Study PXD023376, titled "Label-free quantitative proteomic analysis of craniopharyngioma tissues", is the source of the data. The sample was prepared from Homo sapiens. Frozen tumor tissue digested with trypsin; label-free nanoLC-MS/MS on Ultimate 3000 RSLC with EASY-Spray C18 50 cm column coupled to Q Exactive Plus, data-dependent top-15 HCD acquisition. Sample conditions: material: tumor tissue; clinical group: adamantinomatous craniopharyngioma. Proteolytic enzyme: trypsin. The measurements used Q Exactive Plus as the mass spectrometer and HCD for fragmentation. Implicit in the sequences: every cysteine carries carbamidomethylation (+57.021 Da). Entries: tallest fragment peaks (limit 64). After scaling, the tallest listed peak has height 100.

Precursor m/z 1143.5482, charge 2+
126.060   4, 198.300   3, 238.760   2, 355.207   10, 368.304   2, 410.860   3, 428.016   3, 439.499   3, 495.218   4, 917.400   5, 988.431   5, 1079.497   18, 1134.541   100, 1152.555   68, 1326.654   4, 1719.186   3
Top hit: HSLHHYTYLPDAM[Oxidation]DLELSK, toss-up
Neutral mass: 2285.082 Da
Marked peaks: 1134.541: y(10), 1152.555: b(9)